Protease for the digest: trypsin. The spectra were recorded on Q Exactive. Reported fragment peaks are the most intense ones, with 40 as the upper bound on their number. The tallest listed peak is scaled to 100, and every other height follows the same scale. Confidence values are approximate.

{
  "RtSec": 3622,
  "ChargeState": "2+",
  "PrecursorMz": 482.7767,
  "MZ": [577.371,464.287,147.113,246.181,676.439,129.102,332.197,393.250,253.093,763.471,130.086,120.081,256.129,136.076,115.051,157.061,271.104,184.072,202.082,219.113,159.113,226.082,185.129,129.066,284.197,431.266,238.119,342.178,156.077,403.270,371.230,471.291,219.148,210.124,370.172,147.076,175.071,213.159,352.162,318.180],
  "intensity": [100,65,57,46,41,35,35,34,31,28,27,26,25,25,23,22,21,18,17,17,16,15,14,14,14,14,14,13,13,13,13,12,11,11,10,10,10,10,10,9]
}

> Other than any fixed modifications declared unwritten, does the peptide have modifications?
No, nothing to report.

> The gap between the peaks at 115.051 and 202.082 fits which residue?
The spacing of 87.031 matches serine (S), whose residue mass is 87.032.

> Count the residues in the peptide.
It has 10 residues.

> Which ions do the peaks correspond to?
  147.113 y1 +K
  246.181 y2 +V
  393.250 y3 +F
  464.287 y4 +A
  577.371 y5 +I
  676.439 y6 +V
  763.471 y7 +S
  115.051 b2 +GG
  202.082 b3 +S
  129.102 y1-H2O
  130.086 y1-NH3
  184.072 b3-H2O
  271.104 b4-H2O
  370.172 b5-H2O
  147.076 int(SS-CO)
  157.061 int(SS-H2O)
  175.071 int(SS)
  185.129 int(IA)
  213.159 int(VI)
  219.113 int(AF)
  284.197 int(VIA)
  318.180 int(AFV)
  332.197 int(IAF)
  371.230 int(SVIA)
  431.266 int(VIAF)
  120.081 Imm-F

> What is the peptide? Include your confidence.
GGSSVIAFVK [confident]

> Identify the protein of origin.
Lactoylglutathione lyase (LOC101251054, A0A3Q7FS97), residues 127 to 136.

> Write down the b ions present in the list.
b2 and b3.

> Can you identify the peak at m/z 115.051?
The peak at m/z 115.051 is the ion b2, which here means the first 2 residues (GG), charge 1+.

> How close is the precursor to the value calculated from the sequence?
The m/z calculates to 482.7767, so the error is -0.1 ppm.